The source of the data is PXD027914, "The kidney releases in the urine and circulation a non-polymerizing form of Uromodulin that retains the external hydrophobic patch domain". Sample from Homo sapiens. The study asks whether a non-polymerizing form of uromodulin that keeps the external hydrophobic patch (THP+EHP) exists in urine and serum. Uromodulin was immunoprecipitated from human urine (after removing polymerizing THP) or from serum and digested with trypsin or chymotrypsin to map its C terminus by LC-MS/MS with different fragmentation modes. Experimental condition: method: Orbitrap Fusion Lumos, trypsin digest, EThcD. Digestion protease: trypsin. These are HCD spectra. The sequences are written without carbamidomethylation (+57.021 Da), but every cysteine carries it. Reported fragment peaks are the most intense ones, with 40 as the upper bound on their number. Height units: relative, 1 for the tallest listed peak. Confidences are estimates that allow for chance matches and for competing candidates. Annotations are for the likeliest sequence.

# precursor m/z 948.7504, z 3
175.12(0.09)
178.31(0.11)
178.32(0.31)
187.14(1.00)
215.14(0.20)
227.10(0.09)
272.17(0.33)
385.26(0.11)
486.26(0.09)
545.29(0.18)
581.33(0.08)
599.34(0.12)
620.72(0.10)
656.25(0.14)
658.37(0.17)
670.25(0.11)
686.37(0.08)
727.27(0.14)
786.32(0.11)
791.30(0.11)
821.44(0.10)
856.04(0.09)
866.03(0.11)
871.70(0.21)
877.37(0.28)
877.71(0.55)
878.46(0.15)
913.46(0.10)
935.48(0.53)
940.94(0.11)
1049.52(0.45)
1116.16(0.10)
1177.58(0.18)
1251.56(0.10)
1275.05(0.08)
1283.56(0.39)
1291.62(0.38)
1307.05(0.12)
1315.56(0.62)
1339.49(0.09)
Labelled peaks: y(1) at 175.12 | a(2) at 187.14 | b(2) at 215.14 | int. PE at 227.10 | y(2) at 272.17 | y(3) at 385.26 | y(4) at 545.29 | y(5) at 658.37 | y(6) at 821.44 | y(22)+++ at 877.37 | y(22)+++ isotope at 877.71 | y(7) at 878.46 | y(8) at 935.48 | y(9) at 1049.52 | y(10) at 1177.58 | y(22)-CH4SO++ at 1283.56 | y(11) at 1291.62 | y(22)-NH3++ at 1307.05 | y(22)++ at 1315.56
Candidates:
1. TIPEACRGDM(+15.99)M(+15.99)CVNQNGGYLCIPR | near certain, 99%
Modifications: oxidation on M10 and oxidation on M11
Elemental formula: C114H186N36O39S5
Calculated monoisotopic mass: 2843.2281 Da
Intensity explained: 70%
Bond coverage: 12 of 23
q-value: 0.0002
Species: Homo sapiens